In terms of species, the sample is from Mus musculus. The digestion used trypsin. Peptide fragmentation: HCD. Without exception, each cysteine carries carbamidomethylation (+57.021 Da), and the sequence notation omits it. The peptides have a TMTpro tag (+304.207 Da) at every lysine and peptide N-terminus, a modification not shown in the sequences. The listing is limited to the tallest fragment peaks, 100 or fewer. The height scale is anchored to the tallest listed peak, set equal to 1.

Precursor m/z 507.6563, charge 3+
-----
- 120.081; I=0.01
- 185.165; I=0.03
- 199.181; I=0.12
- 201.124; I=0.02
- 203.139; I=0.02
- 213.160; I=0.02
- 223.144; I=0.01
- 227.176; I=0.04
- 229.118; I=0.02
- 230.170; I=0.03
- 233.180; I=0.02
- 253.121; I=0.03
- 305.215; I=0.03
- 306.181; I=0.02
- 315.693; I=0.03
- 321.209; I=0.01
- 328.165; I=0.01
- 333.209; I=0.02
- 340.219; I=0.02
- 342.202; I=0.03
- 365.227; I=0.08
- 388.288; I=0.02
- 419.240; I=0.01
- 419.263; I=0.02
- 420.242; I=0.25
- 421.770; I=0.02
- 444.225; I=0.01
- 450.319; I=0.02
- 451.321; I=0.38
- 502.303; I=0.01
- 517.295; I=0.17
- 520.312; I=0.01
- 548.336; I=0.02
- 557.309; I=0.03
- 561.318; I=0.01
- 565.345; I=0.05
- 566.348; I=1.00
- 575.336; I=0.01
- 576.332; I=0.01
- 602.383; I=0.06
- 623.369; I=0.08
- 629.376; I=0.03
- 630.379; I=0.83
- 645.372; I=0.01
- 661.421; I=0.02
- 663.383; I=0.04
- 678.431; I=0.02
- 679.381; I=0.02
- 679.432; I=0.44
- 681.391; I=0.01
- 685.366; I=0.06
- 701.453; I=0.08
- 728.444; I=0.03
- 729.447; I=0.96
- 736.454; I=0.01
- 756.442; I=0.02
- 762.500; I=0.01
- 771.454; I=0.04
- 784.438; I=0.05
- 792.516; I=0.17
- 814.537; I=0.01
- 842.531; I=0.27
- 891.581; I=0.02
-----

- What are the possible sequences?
  DPLVLLDK (near certain)

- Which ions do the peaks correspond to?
  451.321 y1 +K; 566.348 y2 +D; 679.432 y3 +L; 340.219 y3^2; 792.516 y4 +L; 891.581 y5 +V; 420.242 b1 +D; 517.295 b2 +P; 630.379 b3 +L; 729.447 b4 +V; 842.531 b5 +L; 548.336 y2-18; 661.421 y3-18; 602.383 a3; 701.453 a4; 814.537 a5; 185.165 internal LV-28; 199.181 internal LL-28; 201.124 internal LD-28; 213.160 internal LV; 227.176 internal LL; 229.118 internal LD; 342.202 internal LLD; 305.215 cleaved tag

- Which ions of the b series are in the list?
  b1, b2, b3, b4 and b5.

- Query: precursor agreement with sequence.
  The calculated value is m/z 507.6563, and the resulting error is 0.0 ppm.